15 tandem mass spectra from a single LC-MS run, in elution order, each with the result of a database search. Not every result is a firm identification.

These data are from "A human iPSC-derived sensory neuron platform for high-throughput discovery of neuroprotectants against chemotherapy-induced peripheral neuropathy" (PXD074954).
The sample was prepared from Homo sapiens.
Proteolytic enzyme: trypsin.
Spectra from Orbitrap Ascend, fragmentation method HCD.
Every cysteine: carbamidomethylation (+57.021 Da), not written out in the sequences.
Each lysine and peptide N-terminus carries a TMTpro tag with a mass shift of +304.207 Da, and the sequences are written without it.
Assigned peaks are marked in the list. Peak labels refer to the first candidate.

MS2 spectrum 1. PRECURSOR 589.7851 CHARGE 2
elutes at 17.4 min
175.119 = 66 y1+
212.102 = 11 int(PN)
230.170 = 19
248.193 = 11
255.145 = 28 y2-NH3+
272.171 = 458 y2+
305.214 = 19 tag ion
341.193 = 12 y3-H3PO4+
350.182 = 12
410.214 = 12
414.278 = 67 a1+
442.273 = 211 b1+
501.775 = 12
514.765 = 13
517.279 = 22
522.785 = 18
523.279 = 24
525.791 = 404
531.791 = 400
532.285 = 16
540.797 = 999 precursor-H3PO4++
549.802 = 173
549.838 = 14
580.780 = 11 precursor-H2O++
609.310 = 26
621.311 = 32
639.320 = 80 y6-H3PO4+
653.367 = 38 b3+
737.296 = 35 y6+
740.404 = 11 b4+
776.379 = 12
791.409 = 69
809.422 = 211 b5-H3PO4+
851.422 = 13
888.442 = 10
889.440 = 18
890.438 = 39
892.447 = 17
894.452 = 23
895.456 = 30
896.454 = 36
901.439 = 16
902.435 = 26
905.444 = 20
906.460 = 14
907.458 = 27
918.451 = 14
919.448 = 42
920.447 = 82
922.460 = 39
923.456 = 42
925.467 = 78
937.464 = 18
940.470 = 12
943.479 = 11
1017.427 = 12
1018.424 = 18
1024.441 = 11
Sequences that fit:
* HPNSS(ph)PR (confidence 98%)

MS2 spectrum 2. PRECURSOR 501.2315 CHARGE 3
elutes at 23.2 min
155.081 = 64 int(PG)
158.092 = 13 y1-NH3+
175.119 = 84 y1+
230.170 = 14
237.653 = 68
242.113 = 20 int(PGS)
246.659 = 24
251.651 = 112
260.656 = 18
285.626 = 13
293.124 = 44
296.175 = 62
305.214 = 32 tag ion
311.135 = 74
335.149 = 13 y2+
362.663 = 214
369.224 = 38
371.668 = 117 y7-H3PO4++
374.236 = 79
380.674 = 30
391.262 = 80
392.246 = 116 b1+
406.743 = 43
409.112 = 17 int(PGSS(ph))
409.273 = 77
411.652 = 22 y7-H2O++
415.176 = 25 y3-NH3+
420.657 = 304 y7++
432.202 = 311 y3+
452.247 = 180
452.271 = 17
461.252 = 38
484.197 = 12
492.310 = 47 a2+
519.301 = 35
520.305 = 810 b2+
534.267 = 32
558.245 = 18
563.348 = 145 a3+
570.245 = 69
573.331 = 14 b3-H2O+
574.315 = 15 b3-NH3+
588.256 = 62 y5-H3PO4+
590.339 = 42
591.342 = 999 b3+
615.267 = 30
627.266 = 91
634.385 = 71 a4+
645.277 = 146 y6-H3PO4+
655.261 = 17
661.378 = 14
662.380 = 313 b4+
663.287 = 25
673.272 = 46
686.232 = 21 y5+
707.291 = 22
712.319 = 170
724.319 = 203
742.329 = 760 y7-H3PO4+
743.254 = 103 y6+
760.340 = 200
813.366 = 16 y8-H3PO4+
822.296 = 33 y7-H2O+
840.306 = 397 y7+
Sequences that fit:
* SQAAPGSS(ph)PCR (confidence 95%)

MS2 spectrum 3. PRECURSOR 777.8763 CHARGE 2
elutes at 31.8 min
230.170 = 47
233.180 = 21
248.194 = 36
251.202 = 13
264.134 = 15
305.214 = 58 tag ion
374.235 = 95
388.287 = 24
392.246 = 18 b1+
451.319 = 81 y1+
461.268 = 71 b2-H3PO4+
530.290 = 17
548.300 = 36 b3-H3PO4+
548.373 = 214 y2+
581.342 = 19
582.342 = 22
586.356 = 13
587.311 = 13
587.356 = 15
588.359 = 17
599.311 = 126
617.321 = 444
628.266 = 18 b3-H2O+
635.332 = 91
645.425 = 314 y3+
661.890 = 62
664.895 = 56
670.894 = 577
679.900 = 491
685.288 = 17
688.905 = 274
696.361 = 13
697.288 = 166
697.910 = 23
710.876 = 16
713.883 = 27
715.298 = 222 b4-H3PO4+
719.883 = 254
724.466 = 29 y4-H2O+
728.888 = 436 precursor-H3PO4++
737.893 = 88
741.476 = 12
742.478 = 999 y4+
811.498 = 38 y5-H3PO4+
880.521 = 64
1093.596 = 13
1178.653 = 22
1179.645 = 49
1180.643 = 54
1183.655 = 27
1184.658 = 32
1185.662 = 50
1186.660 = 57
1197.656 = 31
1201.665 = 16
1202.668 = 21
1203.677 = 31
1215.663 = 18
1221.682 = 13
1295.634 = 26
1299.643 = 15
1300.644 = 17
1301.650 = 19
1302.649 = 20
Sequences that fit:
* SS(ph)SS(ph)PPPK (confidence 50%)
* SSS(ph)S(ph)PPPK (confidence 30%)
* S(ph)SSS(ph)PPPK (confidence 15%)

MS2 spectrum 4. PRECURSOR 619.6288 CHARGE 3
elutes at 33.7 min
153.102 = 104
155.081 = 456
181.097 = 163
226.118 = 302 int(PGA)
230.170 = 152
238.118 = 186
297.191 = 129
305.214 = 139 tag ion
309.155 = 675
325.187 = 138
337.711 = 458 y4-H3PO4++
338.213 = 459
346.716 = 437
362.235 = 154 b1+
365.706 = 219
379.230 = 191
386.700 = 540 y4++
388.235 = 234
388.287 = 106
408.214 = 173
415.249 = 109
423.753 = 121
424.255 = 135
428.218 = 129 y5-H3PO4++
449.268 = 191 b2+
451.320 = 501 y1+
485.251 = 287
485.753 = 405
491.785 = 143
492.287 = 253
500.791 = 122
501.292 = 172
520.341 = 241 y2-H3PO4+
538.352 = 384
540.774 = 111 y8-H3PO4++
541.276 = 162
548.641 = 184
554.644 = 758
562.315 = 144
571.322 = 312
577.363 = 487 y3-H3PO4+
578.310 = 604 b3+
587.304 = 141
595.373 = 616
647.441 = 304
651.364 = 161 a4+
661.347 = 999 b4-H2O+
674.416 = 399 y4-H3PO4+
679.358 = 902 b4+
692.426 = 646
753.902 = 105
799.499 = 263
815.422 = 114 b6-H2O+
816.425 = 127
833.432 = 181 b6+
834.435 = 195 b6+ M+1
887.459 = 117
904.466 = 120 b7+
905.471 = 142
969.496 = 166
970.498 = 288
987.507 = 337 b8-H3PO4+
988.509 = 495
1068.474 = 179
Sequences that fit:
* GSETPGAT(ph)PGS(ph)K (confidence 95%)

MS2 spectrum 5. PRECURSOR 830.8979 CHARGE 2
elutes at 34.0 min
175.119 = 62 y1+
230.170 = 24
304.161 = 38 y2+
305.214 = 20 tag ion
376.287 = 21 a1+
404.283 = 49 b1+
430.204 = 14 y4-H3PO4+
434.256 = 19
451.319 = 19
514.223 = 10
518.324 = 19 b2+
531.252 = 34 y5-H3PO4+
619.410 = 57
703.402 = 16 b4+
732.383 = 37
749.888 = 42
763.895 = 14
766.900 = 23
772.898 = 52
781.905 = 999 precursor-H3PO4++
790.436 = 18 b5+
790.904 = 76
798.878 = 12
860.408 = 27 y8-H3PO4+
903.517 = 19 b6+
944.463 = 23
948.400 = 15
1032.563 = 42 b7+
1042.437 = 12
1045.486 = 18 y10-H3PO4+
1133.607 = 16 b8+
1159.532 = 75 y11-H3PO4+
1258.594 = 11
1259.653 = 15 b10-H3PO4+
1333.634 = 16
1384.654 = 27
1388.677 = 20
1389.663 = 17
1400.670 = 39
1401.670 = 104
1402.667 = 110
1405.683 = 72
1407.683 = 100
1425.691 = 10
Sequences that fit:
* VNGQSLETGS(ph)ER (confidence 98%)

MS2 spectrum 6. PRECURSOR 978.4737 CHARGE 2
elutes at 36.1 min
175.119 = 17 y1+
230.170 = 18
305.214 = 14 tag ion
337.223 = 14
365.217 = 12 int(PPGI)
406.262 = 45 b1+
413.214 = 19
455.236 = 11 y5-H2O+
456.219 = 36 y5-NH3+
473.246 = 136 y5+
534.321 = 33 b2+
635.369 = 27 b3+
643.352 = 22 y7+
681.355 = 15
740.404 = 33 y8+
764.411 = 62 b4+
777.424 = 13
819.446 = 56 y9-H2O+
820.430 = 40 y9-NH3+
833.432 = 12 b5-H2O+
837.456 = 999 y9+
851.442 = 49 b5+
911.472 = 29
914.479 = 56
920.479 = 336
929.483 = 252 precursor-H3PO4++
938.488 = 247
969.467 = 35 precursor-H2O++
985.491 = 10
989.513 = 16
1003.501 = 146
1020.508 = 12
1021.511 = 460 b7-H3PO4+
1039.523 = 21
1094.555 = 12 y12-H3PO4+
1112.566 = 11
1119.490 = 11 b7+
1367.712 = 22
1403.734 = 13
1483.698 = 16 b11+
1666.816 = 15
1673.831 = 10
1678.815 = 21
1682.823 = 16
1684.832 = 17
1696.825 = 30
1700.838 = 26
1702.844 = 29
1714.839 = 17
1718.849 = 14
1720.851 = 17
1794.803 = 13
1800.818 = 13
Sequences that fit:
* TQTESST(ph)PPGIPGGSR (confidence 55%)
* TQTESS(ph)TPPGIPGGSR (confidence 40%)

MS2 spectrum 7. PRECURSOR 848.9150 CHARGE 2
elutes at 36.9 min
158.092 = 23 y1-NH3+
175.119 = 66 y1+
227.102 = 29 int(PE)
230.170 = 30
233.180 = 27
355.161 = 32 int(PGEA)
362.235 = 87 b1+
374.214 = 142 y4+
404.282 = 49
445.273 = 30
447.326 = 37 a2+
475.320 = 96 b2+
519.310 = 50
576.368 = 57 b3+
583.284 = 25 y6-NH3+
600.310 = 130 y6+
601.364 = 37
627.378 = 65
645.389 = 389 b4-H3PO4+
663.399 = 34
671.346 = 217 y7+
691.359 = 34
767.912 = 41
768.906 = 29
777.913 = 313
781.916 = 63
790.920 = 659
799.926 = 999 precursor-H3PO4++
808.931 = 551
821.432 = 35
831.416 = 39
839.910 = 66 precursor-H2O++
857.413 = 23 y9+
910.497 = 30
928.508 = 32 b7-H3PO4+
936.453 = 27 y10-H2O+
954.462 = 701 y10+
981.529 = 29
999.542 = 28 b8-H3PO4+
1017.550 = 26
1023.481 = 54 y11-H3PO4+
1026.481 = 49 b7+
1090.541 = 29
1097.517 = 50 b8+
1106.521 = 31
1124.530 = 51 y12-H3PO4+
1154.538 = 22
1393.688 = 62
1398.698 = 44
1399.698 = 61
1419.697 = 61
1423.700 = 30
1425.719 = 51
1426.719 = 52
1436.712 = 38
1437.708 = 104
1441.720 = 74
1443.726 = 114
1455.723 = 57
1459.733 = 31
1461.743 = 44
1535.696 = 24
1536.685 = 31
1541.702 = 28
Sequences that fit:
* GLTS(ph)PGEAPEAGAR (confidence 99%)

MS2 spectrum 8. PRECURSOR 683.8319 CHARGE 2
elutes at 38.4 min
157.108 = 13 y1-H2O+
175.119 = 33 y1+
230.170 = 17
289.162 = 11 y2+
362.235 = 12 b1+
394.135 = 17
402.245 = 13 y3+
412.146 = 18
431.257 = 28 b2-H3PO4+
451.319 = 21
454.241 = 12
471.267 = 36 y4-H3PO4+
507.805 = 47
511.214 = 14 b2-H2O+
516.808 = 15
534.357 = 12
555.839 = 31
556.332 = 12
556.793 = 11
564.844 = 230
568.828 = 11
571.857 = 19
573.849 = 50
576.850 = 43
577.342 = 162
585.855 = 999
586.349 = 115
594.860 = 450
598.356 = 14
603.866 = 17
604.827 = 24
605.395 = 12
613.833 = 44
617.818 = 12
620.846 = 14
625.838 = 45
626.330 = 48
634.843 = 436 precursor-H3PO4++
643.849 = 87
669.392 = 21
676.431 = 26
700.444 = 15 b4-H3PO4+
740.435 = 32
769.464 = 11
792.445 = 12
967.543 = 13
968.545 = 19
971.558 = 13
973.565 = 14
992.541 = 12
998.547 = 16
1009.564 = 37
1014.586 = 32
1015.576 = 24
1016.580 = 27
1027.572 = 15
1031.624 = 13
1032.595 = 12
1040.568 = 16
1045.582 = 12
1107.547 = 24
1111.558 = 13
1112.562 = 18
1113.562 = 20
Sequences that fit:
* GS(ph)LRS(ph)LNR (confidence 99%)

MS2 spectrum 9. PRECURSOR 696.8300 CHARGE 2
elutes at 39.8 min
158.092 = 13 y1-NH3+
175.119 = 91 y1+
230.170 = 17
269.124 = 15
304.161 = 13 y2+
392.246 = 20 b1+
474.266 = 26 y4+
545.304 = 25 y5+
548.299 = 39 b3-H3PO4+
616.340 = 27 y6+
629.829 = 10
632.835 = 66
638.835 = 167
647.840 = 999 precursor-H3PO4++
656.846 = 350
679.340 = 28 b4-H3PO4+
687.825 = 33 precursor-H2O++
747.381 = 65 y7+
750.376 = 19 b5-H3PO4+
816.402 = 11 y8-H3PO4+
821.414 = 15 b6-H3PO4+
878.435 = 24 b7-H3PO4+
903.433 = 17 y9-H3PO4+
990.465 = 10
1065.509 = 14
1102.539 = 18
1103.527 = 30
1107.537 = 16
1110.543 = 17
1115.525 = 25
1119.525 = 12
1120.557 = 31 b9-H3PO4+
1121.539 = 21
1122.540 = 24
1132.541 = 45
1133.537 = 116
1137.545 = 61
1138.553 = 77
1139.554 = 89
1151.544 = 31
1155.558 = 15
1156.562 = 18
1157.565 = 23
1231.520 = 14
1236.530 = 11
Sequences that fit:
* SSS(ph)MAAGLER (confidence 75%)
* SS(ph)SMAAGLER (confidence 20%)

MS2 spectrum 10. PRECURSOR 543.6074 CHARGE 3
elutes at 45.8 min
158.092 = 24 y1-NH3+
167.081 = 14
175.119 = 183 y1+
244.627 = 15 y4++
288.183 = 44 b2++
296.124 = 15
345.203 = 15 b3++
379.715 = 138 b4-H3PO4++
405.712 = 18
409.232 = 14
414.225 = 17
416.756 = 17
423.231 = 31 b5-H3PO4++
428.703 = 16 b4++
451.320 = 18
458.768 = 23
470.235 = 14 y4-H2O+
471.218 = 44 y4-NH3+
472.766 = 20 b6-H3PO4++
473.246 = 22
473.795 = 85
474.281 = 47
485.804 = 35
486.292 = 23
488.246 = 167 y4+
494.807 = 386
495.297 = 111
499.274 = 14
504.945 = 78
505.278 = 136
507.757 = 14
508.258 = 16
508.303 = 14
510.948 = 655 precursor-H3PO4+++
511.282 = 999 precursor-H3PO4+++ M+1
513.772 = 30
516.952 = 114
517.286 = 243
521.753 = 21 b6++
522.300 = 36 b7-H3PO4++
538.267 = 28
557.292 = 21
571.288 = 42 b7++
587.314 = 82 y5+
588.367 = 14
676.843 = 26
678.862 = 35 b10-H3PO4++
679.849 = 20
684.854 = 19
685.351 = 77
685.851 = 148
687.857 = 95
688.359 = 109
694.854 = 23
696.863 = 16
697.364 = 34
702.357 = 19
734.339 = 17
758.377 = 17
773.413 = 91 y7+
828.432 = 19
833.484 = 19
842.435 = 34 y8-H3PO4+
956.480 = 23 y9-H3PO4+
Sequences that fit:
* NRNS(ph)SVVPSER (confidence 99%)

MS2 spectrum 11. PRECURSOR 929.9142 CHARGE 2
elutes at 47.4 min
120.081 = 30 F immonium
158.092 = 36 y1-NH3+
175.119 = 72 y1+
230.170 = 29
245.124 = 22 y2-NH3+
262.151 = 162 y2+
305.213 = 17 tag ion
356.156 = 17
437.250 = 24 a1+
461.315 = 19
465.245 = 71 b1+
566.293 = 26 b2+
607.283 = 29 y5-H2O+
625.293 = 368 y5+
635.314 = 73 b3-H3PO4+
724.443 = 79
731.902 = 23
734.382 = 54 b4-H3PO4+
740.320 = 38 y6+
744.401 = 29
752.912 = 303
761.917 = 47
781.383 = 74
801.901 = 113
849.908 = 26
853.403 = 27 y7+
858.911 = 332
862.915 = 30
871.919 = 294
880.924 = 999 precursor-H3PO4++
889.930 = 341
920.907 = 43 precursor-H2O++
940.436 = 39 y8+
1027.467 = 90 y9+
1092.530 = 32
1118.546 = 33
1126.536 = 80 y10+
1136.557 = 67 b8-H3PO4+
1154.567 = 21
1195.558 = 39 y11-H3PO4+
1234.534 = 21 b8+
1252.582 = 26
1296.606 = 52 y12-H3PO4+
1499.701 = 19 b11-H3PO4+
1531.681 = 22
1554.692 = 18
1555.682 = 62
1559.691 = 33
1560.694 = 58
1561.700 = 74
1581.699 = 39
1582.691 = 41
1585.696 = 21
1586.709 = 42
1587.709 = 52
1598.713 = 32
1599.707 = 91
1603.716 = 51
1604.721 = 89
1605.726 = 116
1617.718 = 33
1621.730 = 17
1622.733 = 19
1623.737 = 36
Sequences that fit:
* CTS(ph)VSSLDSFESR (confidence 99%)

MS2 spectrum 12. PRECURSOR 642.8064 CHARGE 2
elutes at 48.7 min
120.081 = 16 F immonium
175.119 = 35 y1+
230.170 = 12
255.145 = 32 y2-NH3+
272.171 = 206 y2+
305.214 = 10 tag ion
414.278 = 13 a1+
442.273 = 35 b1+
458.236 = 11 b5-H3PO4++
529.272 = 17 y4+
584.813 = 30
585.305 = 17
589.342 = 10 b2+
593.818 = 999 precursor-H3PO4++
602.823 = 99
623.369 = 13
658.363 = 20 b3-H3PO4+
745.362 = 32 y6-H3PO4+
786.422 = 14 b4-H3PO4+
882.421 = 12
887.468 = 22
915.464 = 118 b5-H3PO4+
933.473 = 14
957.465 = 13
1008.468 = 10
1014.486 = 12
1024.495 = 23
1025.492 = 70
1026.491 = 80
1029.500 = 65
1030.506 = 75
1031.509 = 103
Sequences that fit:
* HFS(ph)QEPR (confidence 99%)

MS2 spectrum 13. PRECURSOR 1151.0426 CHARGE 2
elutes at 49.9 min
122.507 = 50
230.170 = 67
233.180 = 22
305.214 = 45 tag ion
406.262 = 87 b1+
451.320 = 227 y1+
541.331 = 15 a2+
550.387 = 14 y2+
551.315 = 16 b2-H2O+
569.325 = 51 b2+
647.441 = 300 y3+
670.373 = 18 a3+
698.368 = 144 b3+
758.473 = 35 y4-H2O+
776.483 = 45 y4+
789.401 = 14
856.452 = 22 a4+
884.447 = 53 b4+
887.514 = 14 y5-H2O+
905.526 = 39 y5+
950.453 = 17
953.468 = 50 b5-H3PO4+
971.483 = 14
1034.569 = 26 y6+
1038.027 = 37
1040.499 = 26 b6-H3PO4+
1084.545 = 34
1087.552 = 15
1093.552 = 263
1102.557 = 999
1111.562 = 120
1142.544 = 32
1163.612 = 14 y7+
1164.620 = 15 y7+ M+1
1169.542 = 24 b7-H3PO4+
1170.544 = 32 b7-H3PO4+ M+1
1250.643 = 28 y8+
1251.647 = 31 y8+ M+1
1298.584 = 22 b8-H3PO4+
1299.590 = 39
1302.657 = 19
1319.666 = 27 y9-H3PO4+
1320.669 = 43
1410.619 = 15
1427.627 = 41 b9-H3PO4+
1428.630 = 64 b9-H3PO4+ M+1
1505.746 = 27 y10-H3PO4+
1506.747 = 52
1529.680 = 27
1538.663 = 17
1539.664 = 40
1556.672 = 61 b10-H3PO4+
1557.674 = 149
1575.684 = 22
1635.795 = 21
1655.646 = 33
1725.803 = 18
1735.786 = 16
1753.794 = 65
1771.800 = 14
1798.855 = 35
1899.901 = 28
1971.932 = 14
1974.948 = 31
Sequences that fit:
* TYEWS(ph)SEEEEPVK (confidence 75%)
* TYEWSS(ph)EEEEPVK (confidence 25%)

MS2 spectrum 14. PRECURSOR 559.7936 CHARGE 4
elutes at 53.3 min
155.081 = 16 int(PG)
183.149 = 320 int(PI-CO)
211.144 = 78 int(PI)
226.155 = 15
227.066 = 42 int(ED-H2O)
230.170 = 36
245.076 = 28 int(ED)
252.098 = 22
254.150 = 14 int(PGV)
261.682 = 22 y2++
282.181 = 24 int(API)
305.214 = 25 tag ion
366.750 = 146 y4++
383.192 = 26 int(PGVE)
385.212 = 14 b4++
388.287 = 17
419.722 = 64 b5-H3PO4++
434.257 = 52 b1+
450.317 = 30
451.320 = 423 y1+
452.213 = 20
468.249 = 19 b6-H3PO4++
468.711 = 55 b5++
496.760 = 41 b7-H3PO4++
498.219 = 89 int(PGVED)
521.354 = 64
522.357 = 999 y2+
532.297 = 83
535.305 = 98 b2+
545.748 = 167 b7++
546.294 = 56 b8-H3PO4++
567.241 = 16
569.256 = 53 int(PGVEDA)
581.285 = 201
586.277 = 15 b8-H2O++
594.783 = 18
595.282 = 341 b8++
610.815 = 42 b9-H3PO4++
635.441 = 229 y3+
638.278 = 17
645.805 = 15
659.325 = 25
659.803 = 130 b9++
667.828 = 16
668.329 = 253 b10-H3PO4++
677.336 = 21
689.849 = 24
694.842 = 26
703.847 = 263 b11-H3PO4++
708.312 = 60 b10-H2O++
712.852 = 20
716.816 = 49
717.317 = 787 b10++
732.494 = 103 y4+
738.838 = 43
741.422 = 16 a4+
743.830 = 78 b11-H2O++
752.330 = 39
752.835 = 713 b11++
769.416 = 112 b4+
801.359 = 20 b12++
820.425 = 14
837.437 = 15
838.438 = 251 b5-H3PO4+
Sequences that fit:
* ETPHS(ph)PGVEDAPIAK (confidence 99%)

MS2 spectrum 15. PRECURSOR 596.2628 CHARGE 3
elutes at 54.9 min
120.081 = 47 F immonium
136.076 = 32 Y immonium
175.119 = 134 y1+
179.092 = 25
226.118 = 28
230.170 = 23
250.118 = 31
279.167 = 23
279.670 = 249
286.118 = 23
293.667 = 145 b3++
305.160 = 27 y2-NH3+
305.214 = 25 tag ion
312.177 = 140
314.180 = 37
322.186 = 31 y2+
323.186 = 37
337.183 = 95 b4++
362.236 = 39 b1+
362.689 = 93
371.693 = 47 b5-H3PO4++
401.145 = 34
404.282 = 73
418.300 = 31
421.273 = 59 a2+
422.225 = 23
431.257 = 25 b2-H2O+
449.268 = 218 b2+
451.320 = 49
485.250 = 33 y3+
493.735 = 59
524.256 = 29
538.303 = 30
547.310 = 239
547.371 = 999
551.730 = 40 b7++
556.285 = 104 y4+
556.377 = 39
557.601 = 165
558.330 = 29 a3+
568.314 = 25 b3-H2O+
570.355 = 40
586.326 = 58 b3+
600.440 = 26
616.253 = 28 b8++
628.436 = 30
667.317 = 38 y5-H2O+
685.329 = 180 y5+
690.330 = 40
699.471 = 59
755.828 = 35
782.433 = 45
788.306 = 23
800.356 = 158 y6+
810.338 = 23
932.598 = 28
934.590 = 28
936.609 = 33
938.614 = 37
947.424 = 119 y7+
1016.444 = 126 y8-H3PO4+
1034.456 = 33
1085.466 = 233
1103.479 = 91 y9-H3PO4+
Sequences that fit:
* GSHSS(ph)FDEAYFR (confidence 85%)
* GSHS(ph)SFDEAYFR (confidence 15%)